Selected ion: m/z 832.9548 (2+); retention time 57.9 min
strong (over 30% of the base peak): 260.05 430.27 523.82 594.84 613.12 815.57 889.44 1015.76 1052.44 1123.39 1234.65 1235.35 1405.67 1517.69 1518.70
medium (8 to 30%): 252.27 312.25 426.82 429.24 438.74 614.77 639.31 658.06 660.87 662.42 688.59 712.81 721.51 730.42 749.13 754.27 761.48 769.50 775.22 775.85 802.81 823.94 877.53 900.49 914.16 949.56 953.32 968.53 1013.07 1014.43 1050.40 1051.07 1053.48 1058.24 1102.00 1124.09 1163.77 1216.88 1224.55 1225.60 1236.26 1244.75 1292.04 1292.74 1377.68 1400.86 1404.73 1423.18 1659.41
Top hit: [Gln->pyro-Glu]-QLSETAYQFIAGLIK
Confidence: almost certain, 99%
Mass error: +7.8 ppm; Cleavages seen: 9 of 14; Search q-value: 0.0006; Protein: Glutamine synthetase (C8U37_111101, A0A2T5IJL2); Organism: Trichococcus patagoniensis; Precursor neutral mass: 1663.895 Da; Residues whose order the peaks leave open: Q1-S3, F9-A11, I14-K15
Interpreted peaks: 1052.44 (y9), 1405.67 (b13), 889.44 (y8), 1235.35 (b11), 1123.39 (y10), 430.27 (y4), 613.12 (b6), 260.05 (y2), 1053.48 (y9 13C), 761.48 (y7), 1236.26 (b11 13C), 312.25 (b3), 1224.55 (y11), 1292.74 (b12), 823.94 (prec-H2O 2+)

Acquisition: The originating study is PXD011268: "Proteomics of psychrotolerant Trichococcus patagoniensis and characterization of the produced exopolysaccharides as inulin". organism=Trichococcus patagoniensis. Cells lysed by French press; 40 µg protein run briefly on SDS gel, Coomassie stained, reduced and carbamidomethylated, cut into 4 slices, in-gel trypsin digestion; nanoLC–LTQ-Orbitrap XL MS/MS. Sample details: strain: DSM 18806T; material: cells; treatment: growth at 0 °C; extract: French press lysate, in-gel tryptic digest; fraction: gel slice c. The sample was digested using trypsin. Fragmentation was carried out by CID. MS2 resolution: low (0.5 m/z tolerance).